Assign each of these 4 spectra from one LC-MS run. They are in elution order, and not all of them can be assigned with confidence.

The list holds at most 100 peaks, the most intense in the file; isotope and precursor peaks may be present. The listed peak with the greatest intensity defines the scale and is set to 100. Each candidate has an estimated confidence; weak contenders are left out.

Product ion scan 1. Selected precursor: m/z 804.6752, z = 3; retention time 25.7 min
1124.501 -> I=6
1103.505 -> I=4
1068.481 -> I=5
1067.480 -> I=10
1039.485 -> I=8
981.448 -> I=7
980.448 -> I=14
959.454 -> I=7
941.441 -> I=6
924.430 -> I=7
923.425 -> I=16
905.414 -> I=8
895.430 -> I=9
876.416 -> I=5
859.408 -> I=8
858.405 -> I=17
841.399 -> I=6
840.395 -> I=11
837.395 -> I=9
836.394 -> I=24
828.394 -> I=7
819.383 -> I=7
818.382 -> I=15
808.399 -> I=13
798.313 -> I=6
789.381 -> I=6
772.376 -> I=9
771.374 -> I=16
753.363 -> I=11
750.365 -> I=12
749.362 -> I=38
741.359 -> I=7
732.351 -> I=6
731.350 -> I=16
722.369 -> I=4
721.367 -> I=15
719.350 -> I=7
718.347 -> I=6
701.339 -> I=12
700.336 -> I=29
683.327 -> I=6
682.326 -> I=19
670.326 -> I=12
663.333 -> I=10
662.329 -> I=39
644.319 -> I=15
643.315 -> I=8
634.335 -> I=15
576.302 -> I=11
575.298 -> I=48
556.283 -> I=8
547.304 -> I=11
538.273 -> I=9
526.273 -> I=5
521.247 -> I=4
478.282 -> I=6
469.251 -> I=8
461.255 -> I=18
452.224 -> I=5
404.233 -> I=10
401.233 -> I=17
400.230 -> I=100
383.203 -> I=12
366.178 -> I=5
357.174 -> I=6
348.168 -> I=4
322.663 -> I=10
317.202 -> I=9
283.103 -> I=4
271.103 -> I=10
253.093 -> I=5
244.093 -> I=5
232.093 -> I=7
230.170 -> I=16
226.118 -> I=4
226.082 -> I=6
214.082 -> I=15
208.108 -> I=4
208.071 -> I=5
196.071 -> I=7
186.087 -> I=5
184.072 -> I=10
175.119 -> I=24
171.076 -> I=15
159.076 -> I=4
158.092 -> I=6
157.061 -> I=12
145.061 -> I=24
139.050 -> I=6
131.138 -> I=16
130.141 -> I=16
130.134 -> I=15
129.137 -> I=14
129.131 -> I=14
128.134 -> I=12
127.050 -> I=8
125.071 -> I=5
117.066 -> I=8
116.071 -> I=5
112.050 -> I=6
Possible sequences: {"[TMT6plex]-SSGNSSSSGSGSGSTSAGSSS[Phospho]PGAR": "highly likely, 95%"}
Modifications: a TMT 6/10/11-plex tag on the N-terminus and phosphorylation on S21
Error: +0.0 ppm
Bond coverage: 14 of 24
Peak assignments:
175.119 → y1
400.230 → y4
798.313 → y8
317.202 → b1
404.233 → b2
461.255 → b3
575.298 → b4
662.329 → b5
749.362 → b6
836.394 → b7
923.425 → b8
980.448 → b9
1067.480 → b10
1124.501 → b11
158.092 → y1-NH3
383.203 → y4-NH3
469.251 → y5-H3PO4
556.283 → y6-H3PO4
643.315 → y7-H3PO4
700.336 → y8-H3PO4
771.374 → y9-H3PO4
858.405 → y10-H3PO4
959.454 → y11-H3PO4
1103.505 → y13-H3PO4
644.319 → b5-H2O
731.350 → b6-H2O
818.382 → b7-H2O
905.414 → b8-H2O
547.304 → a4
634.335 → a5
721.367 → a6
808.399 → a7
895.430 → a8
1039.485 → a10
117.066 → int. SG-CO
127.050 → int. SG-H2O
145.061 → int. SG
159.076 → int. SA
214.082 → int. SSG-H2O
226.118 → int. PGA
232.093 → int. SSG
230.170 → cleaved tag
128.134 → reporter ion
129.131 → reporter ion
129.137 → reporter ion
130.134 → reporter ion
130.141 → reporter ion
131.138 → reporter ion
401.233 → y4 13C
576.302 → b4 13C
663.333 → b5 13C
701.339 → y8-H3PO4 13C
722.369 → a6 13C
732.351 → b6-H2O 13C
750.365 → b6 13C
772.376 → y9-H3PO4 13C
819.383 → b7-H2O 13C
837.395 → b7 13C
859.408 → y10-H3PO4 13C
924.430 → b8 13C
981.448 → b9 13C
1068.481 → b10 13C

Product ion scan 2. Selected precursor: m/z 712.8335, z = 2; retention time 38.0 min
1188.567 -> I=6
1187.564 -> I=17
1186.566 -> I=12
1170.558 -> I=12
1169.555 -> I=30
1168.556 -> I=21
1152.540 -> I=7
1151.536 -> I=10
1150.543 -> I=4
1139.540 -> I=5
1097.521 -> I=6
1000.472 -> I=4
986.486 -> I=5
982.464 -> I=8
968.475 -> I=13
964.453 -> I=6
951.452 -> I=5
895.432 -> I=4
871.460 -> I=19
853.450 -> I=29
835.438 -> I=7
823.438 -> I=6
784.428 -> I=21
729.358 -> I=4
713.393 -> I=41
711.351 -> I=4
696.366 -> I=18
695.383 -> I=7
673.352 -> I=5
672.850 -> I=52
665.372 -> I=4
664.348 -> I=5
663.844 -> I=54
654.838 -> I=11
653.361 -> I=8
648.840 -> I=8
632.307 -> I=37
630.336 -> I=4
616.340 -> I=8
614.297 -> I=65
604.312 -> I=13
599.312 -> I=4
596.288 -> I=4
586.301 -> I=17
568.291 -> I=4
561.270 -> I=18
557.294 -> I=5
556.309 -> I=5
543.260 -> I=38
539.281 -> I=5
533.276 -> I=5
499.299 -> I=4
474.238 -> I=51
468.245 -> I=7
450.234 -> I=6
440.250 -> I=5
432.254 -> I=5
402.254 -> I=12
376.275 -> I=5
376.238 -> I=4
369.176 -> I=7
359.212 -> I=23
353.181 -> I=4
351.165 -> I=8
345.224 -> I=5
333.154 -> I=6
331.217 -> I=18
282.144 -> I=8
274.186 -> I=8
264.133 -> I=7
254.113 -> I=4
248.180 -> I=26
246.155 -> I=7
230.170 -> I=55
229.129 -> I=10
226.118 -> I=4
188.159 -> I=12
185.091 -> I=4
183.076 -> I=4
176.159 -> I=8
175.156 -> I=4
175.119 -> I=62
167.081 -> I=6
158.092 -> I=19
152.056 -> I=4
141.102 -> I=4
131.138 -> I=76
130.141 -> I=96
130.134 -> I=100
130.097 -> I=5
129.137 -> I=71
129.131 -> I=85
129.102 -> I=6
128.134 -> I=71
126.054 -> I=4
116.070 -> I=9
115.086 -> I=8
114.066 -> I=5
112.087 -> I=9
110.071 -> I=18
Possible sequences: {"[TMT6plex]-EDSAPPS[Phospho]SVAR": "about even, 60%", "[TMT6plex]-EDS[Phospho]APPSSVAR": "less likely, 30%", "[TMT6plex]-EDSAPPSS[Phospho]VAR": "less likely, 5%"}
These differ only in where the modification sits.
Peak assignments (first sequence):
175.119 → y1
246.155 → y2
345.224 → y3
432.254 → y4
359.212 → b1
474.238 → b2
561.270 → b3
632.307 → b4
729.358 → b5
158.092 → y1-NH3
229.129 → y2-NH3
695.383 → y7-H3PO4
853.450 → y9-H3PO4
968.475 → y10-H3PO4
543.260 → b3-H2O
614.297 → b4-H2O
895.432 → b7-H3PO4
982.464 → b8-H3PO4
331.217 → a1
533.276 → a3
604.312 → a4
663.844 → precursor-H3PO4++
353.181 → int. SAPP
112.087 → R-NH3 immonium
230.170 → cleaved tag
128.134 → reporter ion
129.131 → reporter ion
129.137 → reporter ion
130.134 → reporter ion
130.141 → reporter ion
131.138 → reporter ion
664.348 → precursor-H3PO4++ 13C

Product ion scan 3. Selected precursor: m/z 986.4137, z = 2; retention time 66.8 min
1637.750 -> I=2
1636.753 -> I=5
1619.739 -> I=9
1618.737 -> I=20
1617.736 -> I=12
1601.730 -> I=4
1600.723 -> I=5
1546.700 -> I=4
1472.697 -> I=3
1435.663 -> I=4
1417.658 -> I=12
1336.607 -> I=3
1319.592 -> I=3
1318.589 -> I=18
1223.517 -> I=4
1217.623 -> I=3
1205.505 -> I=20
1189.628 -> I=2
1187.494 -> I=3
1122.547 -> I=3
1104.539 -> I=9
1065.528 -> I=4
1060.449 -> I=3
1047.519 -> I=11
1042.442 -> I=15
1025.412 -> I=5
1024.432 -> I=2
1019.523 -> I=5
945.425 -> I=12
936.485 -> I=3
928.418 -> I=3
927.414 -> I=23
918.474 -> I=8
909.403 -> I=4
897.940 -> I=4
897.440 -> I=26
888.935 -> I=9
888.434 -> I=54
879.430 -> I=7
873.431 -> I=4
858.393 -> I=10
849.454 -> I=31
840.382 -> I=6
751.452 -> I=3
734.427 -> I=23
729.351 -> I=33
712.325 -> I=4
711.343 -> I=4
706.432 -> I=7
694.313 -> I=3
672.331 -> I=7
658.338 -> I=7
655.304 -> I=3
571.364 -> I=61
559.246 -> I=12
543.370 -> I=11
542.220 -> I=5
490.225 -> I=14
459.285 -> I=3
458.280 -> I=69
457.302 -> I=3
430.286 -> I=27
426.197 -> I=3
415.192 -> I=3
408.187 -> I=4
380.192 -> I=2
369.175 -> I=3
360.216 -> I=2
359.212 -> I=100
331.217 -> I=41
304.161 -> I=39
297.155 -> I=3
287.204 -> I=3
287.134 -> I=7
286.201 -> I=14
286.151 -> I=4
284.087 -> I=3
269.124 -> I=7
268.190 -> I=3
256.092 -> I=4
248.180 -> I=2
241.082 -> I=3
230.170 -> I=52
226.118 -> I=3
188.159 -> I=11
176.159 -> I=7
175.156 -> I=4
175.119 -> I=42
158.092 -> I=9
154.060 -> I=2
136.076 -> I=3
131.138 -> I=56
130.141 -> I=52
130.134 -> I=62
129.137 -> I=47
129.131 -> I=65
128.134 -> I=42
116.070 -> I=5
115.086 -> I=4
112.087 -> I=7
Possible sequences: {"[TMT6plex]-EVLYDS[Phospho]EGLS[Phospho]GEER": "almost certain, 99%"}
Modifications: a TMT 6/10/11-plex tag on the N-terminus, phosphorylation on S6 and phosphorylation on S10
Error: +0.7 ppm
Bond coverage: 8 of 13
Peak assignments:
175.119 → y1
304.161 → y2
490.225 → y4
359.212 → b1
458.280 → b2
571.364 → b3
734.427 → b4
849.454 → b5
158.092 → y1-NH3
286.151 → y2-H2O
287.134 → y2-NH3
415.192 → y3-H2O
559.246 → y5-H3PO4
672.331 → y6-H3PO4
729.351 → y7-H3PO4
858.393 → y8-H3PO4
918.474 → b6-H3PO4
1047.519 → b7-H3PO4
1104.539 → b8-H3PO4
1217.623 → b9-H3PO4
331.217 → a1
430.286 → a2
543.370 → a3
706.432 → a4
112.087 → R-NH3 immonium
136.076 → Y immonium
230.170 → cleaved tag
128.134 → reporter ion
129.131 → reporter ion
129.137 → reporter ion
130.134 → reporter ion
130.141 → reporter ion
131.138 → reporter ion
360.216 → b1 13C
459.285 → b2 13C

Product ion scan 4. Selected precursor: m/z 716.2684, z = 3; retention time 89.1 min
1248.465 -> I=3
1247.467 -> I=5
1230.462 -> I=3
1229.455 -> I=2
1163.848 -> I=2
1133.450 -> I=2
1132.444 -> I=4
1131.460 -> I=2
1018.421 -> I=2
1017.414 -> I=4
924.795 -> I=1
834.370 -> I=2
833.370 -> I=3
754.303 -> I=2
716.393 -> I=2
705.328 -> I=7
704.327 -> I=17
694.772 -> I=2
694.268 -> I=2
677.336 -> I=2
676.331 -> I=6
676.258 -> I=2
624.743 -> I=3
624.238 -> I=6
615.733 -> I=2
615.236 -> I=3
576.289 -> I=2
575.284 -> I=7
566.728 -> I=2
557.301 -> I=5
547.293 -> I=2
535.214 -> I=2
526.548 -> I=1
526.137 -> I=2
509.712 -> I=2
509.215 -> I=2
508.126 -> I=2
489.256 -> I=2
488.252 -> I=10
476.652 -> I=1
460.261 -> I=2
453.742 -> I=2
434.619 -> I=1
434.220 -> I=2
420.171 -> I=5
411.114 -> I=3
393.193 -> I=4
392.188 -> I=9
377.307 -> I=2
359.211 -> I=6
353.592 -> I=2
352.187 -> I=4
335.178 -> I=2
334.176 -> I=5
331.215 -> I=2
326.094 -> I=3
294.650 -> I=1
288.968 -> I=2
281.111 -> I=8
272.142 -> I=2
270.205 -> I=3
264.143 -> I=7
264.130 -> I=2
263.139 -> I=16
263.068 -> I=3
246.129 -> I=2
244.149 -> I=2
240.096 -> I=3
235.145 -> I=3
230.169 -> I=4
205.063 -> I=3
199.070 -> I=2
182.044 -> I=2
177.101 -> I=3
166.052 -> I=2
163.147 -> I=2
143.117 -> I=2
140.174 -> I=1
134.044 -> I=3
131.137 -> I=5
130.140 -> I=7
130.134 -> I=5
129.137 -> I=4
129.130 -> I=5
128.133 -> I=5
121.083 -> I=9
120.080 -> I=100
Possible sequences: {"[TMT6plex]-EESEES[Phospho]DDDM[Oxidation]GFGLFD": "almost certain, 99%"}
Modifications: a TMT 6/10/11-plex tag on the N-terminus, phosphorylation on S6 and oxidation on M10
Error: +1.0 ppm
Bond coverage: 7 of 15
Peak assignments:
134.044 → y1
281.111 → y2
359.211 → b1
488.252 → b2
575.284 → b3
704.327 → b4
833.370 → b5
1017.414 → b7-H3PO4
1132.444 → b8-H3PO4
1247.467 → b9-H3PO4
331.215 → a1
460.261 → a2
547.293 → a3
676.331 → a4
205.063 → int. M[Oxidation]G
263.068 → int. DM[Oxidation]
120.080 → F immonium
230.169 → cleaved tag
128.133 → reporter ion
129.130 → reporter ion
129.137 → reporter ion
130.134 → reporter ion
130.140 → reporter ion
131.137 → reporter ion
121.083 → F immonium 13C
489.256 → b2 13C
576.289 → b3 13C
677.336 → a4 13C
705.328 → b4 13C
834.370 → b5 13C
1018.421 → b7-H3PO4 13C
1133.450 → b8-H3PO4 13C
1248.465 → b9-H3PO4 13C

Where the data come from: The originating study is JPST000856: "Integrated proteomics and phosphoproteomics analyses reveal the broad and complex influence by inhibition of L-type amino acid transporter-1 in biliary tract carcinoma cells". Organism: Homo sapiens. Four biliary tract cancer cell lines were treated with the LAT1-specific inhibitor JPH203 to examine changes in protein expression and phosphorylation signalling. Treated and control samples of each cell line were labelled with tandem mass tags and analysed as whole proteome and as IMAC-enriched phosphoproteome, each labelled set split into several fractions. Experimental condition: strain: KKU-100; material: biliary tract cancer cells; extract: IMAC phosphopeptide enrichment. enzyme=trypsin. The peptides were measured on Q Exactive.